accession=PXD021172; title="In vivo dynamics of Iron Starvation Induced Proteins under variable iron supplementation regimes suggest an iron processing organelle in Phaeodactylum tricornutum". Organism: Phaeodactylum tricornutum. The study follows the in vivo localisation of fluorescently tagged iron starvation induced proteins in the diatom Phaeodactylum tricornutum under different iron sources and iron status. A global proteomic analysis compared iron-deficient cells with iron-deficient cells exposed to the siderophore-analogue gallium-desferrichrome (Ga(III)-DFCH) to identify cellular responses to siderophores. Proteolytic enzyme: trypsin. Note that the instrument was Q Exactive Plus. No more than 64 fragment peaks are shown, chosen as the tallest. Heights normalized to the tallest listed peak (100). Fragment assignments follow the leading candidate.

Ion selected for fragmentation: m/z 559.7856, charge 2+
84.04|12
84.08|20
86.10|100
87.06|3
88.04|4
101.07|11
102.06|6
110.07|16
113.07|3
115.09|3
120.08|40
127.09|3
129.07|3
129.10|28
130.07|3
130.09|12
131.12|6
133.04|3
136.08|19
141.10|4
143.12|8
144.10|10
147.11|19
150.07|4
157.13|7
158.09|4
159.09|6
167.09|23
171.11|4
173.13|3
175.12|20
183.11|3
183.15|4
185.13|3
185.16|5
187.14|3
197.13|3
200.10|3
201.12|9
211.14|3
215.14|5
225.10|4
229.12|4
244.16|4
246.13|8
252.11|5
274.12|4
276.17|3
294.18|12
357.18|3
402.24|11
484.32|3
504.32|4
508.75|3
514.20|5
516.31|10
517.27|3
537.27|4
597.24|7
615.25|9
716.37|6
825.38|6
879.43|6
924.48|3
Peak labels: 147.11 y1 +K; 294.18 y2 +F; 504.32 y4 +PL; 924.48 y8; 252.11 b2 +[Carbamidomethyl]-HG; 514.20 b4 +FD; 615.25 b5 +T; 825.38 b7 +PL; 129.10 y1-H2O; 130.09 y1-NH3; 276.17 y2-H2O; 597.24 b5-H2O; 167.09 a1; 183.15 internal PL-CO; 211.14 internal PL; 84.08 imm. K-NH3; 86.10 imm. L/I; 88.04 imm. D; 110.07 imm. H; 120.08 imm. F
Match: [Carbamidomethyl]-HGFDTPLFK (about even); alternatively H[Carbamidomethyl]GFDTPLFK (about even)
Positional isomers that this scan does not fully resolve.
Protein: Long-chain acyl-CoA synthetase 1 (U5TUL9); Residues: 408-416; Observed mass: 1117.557 Da